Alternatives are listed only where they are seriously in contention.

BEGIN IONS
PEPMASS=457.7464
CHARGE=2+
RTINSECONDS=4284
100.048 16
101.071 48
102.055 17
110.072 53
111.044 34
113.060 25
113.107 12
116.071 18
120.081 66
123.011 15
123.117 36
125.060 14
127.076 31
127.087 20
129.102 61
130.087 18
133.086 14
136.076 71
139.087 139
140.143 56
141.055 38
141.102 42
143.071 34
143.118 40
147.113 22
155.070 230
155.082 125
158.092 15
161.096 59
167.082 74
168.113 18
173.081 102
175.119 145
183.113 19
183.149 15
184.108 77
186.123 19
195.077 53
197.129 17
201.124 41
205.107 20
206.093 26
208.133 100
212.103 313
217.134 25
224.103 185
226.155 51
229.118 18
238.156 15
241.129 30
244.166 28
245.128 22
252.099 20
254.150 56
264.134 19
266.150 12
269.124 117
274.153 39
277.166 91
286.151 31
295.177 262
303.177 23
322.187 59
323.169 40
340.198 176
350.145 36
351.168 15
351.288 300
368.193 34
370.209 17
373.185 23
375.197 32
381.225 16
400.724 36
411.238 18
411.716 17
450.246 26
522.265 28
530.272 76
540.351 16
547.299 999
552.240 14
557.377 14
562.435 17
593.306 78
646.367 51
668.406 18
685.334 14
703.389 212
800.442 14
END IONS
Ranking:
1. [Carbamidomethyl]-GPGVPFQR (prob. 0.80)
Peak assignments: y1+ at 175.119, y2+ at 303.177, y3+ at 450.246, y4+ at 547.299, y4++ at 274.153, y5+ at 646.367, y6+ at 703.389, y7+ at 800.442, y7++ at 400.724, b2+ at 212.103, b3+ at 269.124, b4+ at 368.193, y1-NH3+ at 158.092, y2-NH3+ at 286.151, y4-NH3+ at 530.272, a2+ at 184.108, a3+ at 241.129, a4+ at 340.198, int. PGV at 254.150, int. PFQ at 373.185, Imm-Q at 101.071, Imm-F at 120.081

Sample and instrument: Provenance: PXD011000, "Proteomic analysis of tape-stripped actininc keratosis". Sample species: Homo sapiens. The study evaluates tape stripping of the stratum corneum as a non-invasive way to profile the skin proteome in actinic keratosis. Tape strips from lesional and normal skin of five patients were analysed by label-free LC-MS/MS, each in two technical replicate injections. Sample details: material: skin stratum corneum (tape strip); clinical group: normal skin. The peptides result from digestion with trypsin. Instrument and fragmentation method: Q Exactive, HCD.